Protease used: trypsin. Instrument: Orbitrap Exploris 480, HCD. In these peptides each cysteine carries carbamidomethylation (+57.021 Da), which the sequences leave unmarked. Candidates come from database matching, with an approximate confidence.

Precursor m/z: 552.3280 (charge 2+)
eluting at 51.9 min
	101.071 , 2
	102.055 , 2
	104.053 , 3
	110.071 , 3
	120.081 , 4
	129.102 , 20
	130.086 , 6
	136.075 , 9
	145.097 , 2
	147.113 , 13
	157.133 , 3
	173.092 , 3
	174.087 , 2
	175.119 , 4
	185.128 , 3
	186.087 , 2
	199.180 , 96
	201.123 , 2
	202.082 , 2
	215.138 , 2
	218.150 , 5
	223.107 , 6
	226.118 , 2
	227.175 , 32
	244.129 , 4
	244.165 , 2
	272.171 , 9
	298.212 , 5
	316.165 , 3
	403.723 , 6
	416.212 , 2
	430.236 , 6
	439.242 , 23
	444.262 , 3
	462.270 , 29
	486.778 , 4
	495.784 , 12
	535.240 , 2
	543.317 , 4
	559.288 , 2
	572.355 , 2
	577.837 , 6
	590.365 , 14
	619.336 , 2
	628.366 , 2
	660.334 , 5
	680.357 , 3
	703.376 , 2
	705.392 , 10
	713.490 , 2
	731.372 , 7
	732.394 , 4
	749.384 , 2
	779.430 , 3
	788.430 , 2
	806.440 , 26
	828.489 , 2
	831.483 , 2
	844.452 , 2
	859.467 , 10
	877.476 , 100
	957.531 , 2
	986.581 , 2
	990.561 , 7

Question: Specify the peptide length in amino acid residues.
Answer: 10 residues in total.

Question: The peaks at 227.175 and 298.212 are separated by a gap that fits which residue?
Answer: The match is alanine (A): gap 71.037, residue mass 71.037.

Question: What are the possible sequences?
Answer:
1) LIATDKPFAK [very high]

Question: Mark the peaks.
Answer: F immonium 120.081; y1-H2O 129.102; y1-NH3 130.086; AT-CO internal 145.097; y1 147.113; IA-CO internal 157.133; AT internal 173.092; IA internal 185.128; a2 199.180; y2-NH3 201.123; y2 218.150; b2 227.175; DK internal 244.129; b3 298.212; PFA internal 316.165; y7 2+ 403.723; ATDK internal 416.212; y8-H2O 2+ 430.236; y8 2+ 439.242; y4-H2O 444.262; y4 462.270; y9-H2O 2+ 486.778; y9 2+ 495.784; prec-H2O 2+ 543.317; y5 590.365; y6 705.392; y7-H2O 788.430; y7 806.440; y8-H2O 859.467; y8 877.476; b9 957.531; y9 990.561

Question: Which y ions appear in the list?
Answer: y1, y2, y4, y5, y6, y7, y8 and y9.

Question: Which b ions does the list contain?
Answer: b2, b3 and b9.